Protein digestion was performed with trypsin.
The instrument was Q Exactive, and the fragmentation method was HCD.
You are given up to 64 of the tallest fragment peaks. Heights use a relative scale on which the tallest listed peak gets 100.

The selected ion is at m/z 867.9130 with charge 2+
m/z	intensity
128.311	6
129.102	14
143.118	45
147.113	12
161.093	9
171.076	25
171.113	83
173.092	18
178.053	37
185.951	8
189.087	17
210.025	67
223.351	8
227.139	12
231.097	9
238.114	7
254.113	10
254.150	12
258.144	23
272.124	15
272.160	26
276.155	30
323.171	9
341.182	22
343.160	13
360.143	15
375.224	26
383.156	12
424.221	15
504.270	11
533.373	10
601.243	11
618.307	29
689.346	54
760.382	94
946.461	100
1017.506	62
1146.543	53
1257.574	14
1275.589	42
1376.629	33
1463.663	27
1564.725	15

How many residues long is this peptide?
The peptide has 16 residues.

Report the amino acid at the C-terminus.
Lysine, symbol K.

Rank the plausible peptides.
VATSTEEAWAANEVEK (prob. 0.99)

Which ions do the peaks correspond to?
y1 = 147.113, y2 = 276.155, y3 = 375.224, y4 = 504.270, y5 = 618.307, y6 = 689.346, y7 = 760.382, y8 = 946.461, y9 = 1017.506, y10 = 1146.543, y11 = 1275.589, y12 = 1376.629, y13 = 1463.663, y14 = 1564.725, b2 = 171.113, b3 = 272.160, y1-18 = 129.102, y2-18 = 258.144, y11-18 = 1257.574, b3-18 = 254.150, b4-18 = 341.182, a2 = 143.118, internal-TS-28 = 161.093, internal-TS-18 = 171.076, internal-AT = 173.092, internal-TS = 189.087, internal-TE = 231.097, internal-NEV = 343.160, internal-TEE = 360.143